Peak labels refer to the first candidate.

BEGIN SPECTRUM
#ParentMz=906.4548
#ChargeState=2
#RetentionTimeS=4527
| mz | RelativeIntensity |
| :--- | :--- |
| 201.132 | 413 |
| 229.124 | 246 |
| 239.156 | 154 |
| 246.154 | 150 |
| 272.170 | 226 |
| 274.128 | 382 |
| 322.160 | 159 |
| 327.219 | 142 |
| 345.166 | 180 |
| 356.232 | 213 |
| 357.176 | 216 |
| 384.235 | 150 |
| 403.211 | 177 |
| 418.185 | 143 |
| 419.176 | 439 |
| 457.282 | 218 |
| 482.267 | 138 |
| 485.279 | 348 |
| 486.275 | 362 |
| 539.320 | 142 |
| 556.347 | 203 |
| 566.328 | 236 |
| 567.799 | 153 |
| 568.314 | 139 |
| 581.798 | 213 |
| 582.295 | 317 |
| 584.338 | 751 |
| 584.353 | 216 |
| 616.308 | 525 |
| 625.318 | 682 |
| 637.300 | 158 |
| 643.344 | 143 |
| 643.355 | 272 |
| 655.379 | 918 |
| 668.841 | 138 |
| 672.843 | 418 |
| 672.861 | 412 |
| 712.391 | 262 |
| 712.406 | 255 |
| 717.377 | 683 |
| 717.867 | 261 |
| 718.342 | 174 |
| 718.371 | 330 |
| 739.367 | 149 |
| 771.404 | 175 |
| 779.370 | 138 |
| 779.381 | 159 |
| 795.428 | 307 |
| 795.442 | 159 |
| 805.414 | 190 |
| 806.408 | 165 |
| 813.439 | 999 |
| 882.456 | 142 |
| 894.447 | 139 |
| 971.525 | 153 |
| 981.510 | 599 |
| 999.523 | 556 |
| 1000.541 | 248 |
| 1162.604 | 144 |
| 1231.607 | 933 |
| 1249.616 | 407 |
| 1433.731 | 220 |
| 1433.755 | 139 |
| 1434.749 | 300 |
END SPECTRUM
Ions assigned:
357.176	b3 +DIQ
485.279	b4 +K
584.338	b5 +V
655.379	b6 +A
712.391	b7 +G
813.439	b8 +T
999.523	b9 +W
1162.604	b10 +Y
581.798	b10(2+)
1249.616	b11 +S
625.318	b11(2+)
1433.731	b13 +LA
717.377	b13(2+)
566.328	b5-H2O
795.442	b8-H2O
981.510	b9-H2O
1231.607	b11-H2O
616.308	b11-H2O(2+)
672.843	b12-H2O(2+)
556.347	a5
971.525	a9
356.232	int QKV
Candidates: {"DIQKVAGTWYSLAMAAS": 0.99}
Formula: C81H126N20O25S
Monoisotopic mass: 1810.8924 Da
Precursor error: +1.5 ppm
Backbone bonds with an ion: 10 of 16
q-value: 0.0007

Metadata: Experimental condition: organism: adeno-associated virus (recombinant vector); strain: AAV serotype 5; material: purified recombinant AAV vector preparation. The proteins had been digested by Asp-N. Data acquired on timsTOF fleX MALDI-2.